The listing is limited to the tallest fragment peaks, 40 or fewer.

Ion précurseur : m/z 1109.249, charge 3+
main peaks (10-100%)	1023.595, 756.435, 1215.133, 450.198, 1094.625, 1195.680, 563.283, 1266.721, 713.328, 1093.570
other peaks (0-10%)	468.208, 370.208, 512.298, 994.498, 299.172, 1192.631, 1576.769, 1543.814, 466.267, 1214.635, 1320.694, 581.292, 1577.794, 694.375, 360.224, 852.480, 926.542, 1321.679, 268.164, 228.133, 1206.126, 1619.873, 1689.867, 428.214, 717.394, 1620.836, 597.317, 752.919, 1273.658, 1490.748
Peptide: LGQAPDMPALVVQLADYGGYATAPGLPAGTAALR (prob. 0.90)
Modified residues: none | Intensity explained: 70% | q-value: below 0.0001 | From protein: Sialic acid-specific 9-O-acetylesterase (CCNA_03151, A0A0H3CCH7) | Species: Caulobacter vibrioides | Order not shown by the fragments: L1-Q3, P5-M7, P8-L10, L14-Y17, G18-Y20, G25-L26, P27-R34
Peak assignments:
756.44 → y8
926.54 → y10
1023.60 → y11
512.30 → y11++
1094.63 → y12
1195.68 → y13
1266.72 → y14
1543.81 → y17
299.17 → b3
370.21 → b4
713.33 → b7
994.50 → b10
1093.57 → b11
1192.63 → b12
1320.69 → b13
852.48 → y9-NH3
1689.87 → y18-NH3
1214.64 → y25-NH3++
228.13 → VQ internal
268.16 → PGL internal
428.21 → QLAD internal

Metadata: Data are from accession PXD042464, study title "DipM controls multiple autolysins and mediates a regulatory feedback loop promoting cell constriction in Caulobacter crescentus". The sample originates from Caulobacter vibrioides. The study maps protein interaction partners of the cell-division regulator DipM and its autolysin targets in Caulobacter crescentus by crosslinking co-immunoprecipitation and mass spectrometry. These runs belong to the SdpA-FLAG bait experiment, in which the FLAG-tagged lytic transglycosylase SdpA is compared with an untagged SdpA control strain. Sample details: strain: NA1000 derivative; material: cells; extract: anti-FLAG co-immunoprecipitation after formaldehyde crosslinking. The protease here was trypsin. MS instrument: Q Exactive Plus | fragmentation: HCD.